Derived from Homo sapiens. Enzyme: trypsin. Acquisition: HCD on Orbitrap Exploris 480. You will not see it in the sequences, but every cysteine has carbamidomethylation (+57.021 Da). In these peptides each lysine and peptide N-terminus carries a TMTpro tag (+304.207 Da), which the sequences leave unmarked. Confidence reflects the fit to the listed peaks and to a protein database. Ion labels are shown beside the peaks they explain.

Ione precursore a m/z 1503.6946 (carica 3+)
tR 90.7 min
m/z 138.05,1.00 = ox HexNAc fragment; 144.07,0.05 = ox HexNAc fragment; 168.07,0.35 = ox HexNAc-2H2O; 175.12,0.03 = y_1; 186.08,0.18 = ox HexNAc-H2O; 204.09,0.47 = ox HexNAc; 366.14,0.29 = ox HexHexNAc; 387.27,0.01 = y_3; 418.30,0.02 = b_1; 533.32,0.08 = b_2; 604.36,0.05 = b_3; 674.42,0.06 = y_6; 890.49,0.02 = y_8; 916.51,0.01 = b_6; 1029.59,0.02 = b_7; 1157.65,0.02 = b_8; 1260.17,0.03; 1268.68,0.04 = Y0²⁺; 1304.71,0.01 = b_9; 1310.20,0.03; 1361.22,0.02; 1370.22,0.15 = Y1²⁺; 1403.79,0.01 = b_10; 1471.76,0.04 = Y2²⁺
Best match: LDAPTNLQFVNETDSTVLVR, glycosylated (about 1972 Da of glycan, composition uncertain), taking the precursor as the M+1 isotope peak - fairly confident